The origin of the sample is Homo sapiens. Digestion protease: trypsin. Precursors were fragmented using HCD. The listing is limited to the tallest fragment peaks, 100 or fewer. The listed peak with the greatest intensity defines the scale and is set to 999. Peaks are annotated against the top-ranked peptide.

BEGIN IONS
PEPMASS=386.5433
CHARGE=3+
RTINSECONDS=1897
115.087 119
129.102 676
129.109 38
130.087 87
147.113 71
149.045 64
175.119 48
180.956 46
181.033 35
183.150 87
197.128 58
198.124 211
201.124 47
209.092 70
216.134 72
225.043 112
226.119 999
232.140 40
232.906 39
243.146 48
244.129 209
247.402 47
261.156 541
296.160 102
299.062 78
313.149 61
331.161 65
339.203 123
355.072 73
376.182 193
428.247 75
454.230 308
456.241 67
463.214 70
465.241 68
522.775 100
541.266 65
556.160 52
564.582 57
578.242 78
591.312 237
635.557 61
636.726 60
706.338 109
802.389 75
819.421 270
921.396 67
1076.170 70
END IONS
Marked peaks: 129.102 y1-H2O, 261.156 y2, 454.230 internal PQLN[+0.9840], 819.421 y7, 591.312 y5, 244.129 y2-NH3, 376.182 y3, 339.203 b3, 706.338 y6, 296.160 y5(2+), 522.775 y9(2+), 183.150 a2, 130.087 y1-NH3, 802.389 y7-NH3, 147.113 y1, 465.241 y8-H2O(2+), 541.266 internal PQLN[+0.9840]S, 331.161 internal N[+0.9840]SK, 313.149 internal N[+0.9840]SK-H2O, 243.146 y2-H2O
Peptide matches:
#1 LPQLN[+0.9840]SKDNK, secure, 98%
Elemental formula: C49H84N14O18
Theoretical neutral mass: 1156.6088 Da
Precursor error: -0.6 ppm
Explained intensity: 55%
Cleavages seen: 7 of 9
Protein: Phytanoyl-CoA hydroxylase-interacting protein-like (PHYHIPL, Q96FC7)
Protein positions: 300-309
Neutral mass: 1156.608 Da